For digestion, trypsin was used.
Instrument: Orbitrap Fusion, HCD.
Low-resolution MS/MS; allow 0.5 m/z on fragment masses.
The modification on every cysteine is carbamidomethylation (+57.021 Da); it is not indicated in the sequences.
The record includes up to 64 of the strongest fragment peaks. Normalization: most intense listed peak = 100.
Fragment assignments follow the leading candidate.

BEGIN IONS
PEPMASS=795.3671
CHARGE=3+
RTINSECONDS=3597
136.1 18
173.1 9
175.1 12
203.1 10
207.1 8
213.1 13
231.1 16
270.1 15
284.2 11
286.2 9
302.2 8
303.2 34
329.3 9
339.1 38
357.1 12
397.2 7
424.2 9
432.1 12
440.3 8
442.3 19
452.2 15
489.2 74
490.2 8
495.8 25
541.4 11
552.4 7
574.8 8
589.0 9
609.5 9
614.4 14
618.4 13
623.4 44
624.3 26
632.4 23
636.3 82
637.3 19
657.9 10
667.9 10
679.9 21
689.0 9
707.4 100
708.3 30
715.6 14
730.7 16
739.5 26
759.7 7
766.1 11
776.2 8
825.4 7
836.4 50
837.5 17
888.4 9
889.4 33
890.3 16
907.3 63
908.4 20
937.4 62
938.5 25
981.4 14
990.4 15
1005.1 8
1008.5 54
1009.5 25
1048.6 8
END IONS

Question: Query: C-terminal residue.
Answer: Arginine (R)

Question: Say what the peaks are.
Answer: 175.1: y1 +R | 303.2: y2 +Q | 432.1: y3 +E | 489.2: y4 +G | 636.3: y5 +F | 707.4: y6 +A | 836.4: y7 +E | 937.4: y8 +T | 1008.5: y9 +A | 739.5: y14 2+ | 907.3: b8 | 589.0: b11 2+ +PDG | 632.4: b12 2+ +S | 689.0: b13 2+ +I | 286.2: y2-NH3 | 990.4: y9-H2O | 889.4: b8-H2O | 623.4: b12-H2O 2+ | 679.9: b13-H2O 2+ | 715.6: b14-H2O 2+ | 207.1: a2 | 136.1: Imm-Y | 490.2: y4 13C | 637.3: y5 13C | 708.3: y6 13C | 837.5: y7 13C | 890.3: b8-H2O 13C | 908.4: b8 13C | 938.5: y8 13C | 1009.5: y9 13C

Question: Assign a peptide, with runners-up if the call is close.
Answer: AYM[Oxidation]TSHSIPDGSIATEAFGEQR, 99%

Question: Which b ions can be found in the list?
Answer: b8, b11, b12 and b13.

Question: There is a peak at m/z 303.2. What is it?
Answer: m/z 303.2 corresponds to y2, i.e. the last 2 residues (QR), charge 1+.

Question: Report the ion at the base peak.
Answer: The peak at m/z 707.4 is the ion y6, which here means the last 6 residues (AFGEQR), charge 1+.